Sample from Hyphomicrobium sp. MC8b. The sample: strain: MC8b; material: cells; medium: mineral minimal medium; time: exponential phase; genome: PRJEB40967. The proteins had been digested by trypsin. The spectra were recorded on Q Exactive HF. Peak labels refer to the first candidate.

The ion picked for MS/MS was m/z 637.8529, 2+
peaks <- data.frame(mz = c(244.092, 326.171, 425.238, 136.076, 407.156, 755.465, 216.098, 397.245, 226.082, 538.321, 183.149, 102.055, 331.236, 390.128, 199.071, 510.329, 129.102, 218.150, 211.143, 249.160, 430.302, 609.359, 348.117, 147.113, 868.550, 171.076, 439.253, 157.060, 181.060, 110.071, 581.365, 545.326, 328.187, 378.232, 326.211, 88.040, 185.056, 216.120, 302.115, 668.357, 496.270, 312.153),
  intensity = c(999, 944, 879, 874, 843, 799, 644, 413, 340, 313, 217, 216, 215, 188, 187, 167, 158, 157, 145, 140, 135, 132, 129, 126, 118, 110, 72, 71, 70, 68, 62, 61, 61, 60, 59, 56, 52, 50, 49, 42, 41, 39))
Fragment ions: 88.040: D immonium | 102.055: E immonium | 129.102: y1-H2O | 136.076: Y immonium | 147.113: y1 | 183.149: internal-IP-CO | 211.143: internal-IP | 216.098: a2 | 218.150: y2 | 226.082: b2-H2O | 244.092: b2 | 326.171: internal-PLD | 328.187: internal-LDV | 331.236: y3 | 378.232: y7^2+ | 390.128: b3-NH3 | 407.156: b3 | 425.238: internal-PLDV | 430.302: y4 | 439.253: internal-IPLD | 538.321: internal-PLDVI | 545.326: y5 | 609.359: internal-PLDVIA | 755.465: y7 | 868.550: y8
Proposed sequence: NEYIPLDVIAK (secure)
Cleavages seen: 8 of 10
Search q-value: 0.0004